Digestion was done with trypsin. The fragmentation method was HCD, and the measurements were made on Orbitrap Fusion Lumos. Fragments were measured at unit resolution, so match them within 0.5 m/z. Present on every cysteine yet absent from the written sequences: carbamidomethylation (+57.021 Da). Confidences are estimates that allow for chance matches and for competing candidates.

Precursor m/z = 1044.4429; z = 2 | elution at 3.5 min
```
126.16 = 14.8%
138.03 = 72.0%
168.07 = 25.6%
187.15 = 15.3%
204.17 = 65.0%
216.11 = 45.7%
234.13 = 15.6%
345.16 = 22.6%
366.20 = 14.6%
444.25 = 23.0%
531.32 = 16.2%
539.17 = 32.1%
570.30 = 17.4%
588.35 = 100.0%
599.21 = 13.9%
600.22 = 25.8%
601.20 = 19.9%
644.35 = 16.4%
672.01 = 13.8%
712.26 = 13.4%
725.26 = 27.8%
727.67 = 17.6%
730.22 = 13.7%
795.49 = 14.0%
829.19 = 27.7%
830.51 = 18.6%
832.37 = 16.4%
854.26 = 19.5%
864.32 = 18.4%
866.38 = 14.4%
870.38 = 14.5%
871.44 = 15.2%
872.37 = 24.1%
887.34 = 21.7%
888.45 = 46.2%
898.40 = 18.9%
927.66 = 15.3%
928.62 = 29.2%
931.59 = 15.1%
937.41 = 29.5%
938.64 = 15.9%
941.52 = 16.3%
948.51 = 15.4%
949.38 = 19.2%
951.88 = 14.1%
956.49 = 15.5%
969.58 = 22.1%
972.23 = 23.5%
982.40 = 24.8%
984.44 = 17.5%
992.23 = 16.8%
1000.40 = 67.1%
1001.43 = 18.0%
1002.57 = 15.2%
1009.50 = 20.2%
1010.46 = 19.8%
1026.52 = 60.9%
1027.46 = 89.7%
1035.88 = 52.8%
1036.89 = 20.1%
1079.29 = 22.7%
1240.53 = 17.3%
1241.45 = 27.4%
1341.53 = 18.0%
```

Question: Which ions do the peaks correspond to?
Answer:
y2	234.13
y5	588.35
y6	725.26
y11	1240.53
y12	1341.53
y15++	829.19
y16++	872.37
b2	216.11
b3	345.16
y5-H2O	570.30
b6-H2O	600.22
b7-NH3	730.22
b9-H2O	887.34
b10 or y18-H2O++	992.23
prec-H2O++	1035.88

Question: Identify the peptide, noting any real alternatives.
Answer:
1. SQESGEETGSQENHPQESK	near certain, 99%

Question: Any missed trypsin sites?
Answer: There are none.